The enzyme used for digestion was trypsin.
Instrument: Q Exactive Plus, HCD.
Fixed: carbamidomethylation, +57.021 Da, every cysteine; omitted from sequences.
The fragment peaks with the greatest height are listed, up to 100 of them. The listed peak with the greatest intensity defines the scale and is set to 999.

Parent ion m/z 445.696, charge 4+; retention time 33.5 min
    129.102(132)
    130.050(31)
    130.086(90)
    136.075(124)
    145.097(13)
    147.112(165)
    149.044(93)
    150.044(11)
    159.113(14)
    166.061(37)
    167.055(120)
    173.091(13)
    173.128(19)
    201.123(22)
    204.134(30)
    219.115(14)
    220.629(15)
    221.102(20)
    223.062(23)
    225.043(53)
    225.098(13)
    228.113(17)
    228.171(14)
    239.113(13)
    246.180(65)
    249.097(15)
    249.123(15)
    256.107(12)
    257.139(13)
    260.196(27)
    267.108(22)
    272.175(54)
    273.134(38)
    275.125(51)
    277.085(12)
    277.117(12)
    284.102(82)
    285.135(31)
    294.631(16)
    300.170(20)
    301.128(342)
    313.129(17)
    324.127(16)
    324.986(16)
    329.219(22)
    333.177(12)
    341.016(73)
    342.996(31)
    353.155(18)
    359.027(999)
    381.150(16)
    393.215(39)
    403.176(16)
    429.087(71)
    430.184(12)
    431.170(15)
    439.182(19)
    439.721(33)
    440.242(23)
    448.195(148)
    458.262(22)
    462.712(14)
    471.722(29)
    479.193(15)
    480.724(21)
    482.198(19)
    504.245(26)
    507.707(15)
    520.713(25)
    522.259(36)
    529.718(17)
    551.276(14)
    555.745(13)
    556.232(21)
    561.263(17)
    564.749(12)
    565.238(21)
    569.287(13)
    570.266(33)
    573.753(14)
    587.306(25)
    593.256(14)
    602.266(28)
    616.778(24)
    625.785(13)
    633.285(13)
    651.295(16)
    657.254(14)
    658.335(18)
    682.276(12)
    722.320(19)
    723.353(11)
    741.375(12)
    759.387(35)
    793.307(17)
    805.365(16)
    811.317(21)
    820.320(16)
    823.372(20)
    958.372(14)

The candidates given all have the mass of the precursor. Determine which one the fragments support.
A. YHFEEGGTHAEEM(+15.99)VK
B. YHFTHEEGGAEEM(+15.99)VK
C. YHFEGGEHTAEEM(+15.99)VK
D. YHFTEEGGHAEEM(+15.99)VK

Choice C, YHFEGGEHTAEEM(+15.99)VK.

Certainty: 99%
Peak assignments:
301.128 b2
147.112 y1
448.195 b3
129.102 y1-H2O
136.075 immonium Y
130.086 y1-NH3
246.180 y2
393.215 y3
273.134 a2
522.259 y4
759.387 y7-CH4SO
570.266 y11-CH4SO++
471.722 y8-H2O++
602.266 y11++
504.245 y4-H2O
520.713 b9-H2O++
329.219 y3-CH4SO
458.262 y4-CH4SO
556.232 b10-H2O++
480.724 y8++
565.238 b10++
823.372 y7
658.335 y6-CH4SO
353.155 y6-NH3++
529.718 b9++
651.295 y5
381.150 internal GGEH
820.320 b7
324.127 internal GEH
805.365 y7-H2O
479.193 b8++
593.256 y11-H2O++
573.753 y10++
228.171 y2-H2O
633.285 y5-H2O
430.184 b3-H2O
564.749 y10-H2O++